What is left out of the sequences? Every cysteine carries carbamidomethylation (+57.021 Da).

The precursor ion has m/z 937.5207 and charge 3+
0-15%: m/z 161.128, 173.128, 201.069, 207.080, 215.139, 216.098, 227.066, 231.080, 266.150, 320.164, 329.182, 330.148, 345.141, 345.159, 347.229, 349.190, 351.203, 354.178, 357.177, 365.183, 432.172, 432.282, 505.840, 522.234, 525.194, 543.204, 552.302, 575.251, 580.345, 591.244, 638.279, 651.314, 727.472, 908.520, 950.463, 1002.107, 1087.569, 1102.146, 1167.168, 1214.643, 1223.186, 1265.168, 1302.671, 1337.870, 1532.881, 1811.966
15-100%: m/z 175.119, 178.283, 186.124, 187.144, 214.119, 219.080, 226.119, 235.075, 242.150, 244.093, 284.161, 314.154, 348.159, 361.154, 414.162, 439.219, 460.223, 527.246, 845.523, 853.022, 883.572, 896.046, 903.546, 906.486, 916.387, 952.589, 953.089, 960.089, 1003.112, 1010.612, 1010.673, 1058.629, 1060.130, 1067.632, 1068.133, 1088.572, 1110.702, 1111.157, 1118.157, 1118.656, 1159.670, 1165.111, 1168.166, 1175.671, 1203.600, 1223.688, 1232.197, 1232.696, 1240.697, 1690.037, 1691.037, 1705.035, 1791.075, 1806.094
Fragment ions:
mz,ion
347.23,y3 +SIK
727.47,y7
883.57,y8 +R
1110.70,y10 +NI
1690.04,y15
845.52,y15^2+
1791.08,y16 +T
896.05,y16^2+
952.59,y17^2+ +I
1003.11,y18^2+ +T
1060.13,y19^2+ +N
1168.17,y21^2+ +DT
1232.20,y22^2+ +Q
235.08,b2 +M[+15.9949]S
348.16,b3 +I
591.24,b5 +QD
1102.15,y20-NH3^2+
1223.19,y22-H2O^2+
1223.69,y22-NH3^2+
284.16,b3-CH4SO
330.15,b3-H2O
527.25,b5-CH4SO
207.08,a2
320.16,a3
329.18,int SIQ
345.14,int QDT
354.18,int PQQ
357.18,int IQD
432.17,int DTNT
580.35,int PQQLI
1232.70,y22^2+ M+1
1691.04,y15 M+1
Likeliest peptide: M[+15.9949]SIQDTNTITPQQLINIRPVIASIK, 0.99
Modified residues: oxidation on M1
Formula: C122H212N34O39S
Matched intensity: 36%
Bonds covered: 13 of 24
Measured neutral mass: 2809.540 Da
Residues whose order the peaks leave open: M1-S2, P11-I15, N16-I17, P19-A22, S23-K25

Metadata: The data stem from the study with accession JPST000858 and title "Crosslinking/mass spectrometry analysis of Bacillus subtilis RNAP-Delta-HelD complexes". Experimental condition: organism: Bacillus subtilis; material: purified RNA polymerase complex; genotype: RNAP from helD and rpoE (delta) deletion strain; treatment: none (RNAP alone); extract: SEC-enriched crosslinked peptides; fraction: SEC fraction 6. Enzyme used for proteolysis: trypsin. The mass spectrometer used for acquisition was Orbitrap Fusion Lumos.